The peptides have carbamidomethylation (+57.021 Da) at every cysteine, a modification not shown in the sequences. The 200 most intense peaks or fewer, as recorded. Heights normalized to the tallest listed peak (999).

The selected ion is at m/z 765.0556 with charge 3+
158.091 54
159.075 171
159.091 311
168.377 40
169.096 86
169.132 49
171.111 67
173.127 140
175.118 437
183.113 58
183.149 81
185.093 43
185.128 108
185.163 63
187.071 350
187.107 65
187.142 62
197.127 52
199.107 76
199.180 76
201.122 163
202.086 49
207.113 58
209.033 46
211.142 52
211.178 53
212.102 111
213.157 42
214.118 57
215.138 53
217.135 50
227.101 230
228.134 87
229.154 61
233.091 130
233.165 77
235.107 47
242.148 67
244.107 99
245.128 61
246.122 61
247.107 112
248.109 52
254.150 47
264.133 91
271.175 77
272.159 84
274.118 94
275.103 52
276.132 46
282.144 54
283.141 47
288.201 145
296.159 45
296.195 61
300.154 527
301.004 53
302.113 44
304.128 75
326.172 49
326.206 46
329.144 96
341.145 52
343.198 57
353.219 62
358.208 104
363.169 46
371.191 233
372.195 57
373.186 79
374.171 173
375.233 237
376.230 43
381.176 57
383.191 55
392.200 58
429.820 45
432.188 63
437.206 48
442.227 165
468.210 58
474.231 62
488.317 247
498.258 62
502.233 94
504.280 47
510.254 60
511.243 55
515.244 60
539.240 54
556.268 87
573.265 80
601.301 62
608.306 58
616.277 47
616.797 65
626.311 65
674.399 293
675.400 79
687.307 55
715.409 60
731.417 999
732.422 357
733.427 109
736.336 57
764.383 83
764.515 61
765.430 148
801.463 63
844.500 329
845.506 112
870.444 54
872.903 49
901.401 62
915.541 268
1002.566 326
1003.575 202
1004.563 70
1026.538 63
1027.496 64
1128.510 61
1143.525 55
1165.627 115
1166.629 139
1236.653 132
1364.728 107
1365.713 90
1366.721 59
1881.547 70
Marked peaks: 175.118: y(1) +R, 288.201: y(2) +L, 375.233: y(3) +S, 488.317: y(4) +I, 674.399: y(5) +W, 731.417: y(6) +G, 844.500: y(7) +L, 915.541: y(8) +A, 1002.566: y(9) +S, 1165.627: y(10) +Y, 1364.728: y(13) +GAA, 187.071: b(2) +DA, 300.154: b(3) +L, 371.191: b(4) +A, 442.227: b(5) +A, 556.268: b(6) +N, 158.091: y(1)-NH3, 271.175: y(2)-NH3, 358.208: y(3)-NH3, 282.144: b(3)-H2O, 539.240: b(6)-NH3, 159.075: a(2), 272.159: a(3), 343.198: a(4), 171.111: internal LG, 173.127: internal IS-CO, 183.113: internal IS-H2O, 185.128: internal AL, 199.107: internal PE-CO, 201.122: internal IS, 207.113: internal AY-CO, 212.102: internal NP, 227.101: internal PE, 235.107: internal AY, 242.148: internal ALG, 244.107: internal GW, 276.132: internal FGA, 283.141: internal ANP, 341.145: internal NPE, 374.171: internal PEF, 573.265: internal PEFGAA, 159.091: W immonium, 372.195: b(4) 13C, 675.400: y(5) 13C, 732.422: y(6) 13C, 733.427: y(6) 13C2, 845.506: y(7) 13C, 1003.575: y(9) 13C, 1166.629: y(10) 13C
ID: DALAANPEFGAAYSALGWISLR
Confidence: 99%
Modified residues: none
Elemental formula: C105H157N27O31
Precursor error: -3.9 ppm
Matched intensity: 62%
Backbone bonds with an ion: 16 of 21
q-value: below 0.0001
Protein: Uncharacterized protein (NITMOv2_4861, A0A0K2GK44)
Stretches of unproven order: D1-A2, P7-F9, G10-A12

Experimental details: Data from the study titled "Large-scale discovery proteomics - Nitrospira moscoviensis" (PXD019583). Material from Nitrospira moscoviensis was analysed. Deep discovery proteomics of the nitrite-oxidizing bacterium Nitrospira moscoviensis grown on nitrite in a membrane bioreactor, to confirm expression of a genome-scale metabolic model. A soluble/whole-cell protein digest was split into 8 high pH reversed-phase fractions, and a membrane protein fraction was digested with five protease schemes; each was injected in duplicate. Sample conditions: run type: fraction series; strain: M-1; genome: NZ_CP011801.1; material: cells; medium: NOB mineral salts medium with nitrite; setting: membrane bioreactor, steady state; extract: soluble protein fraction, high pH reversed-phase fractionated; fraction: high pH fraction 8. Protease used: trypsin. Which instrument? Q Exactive.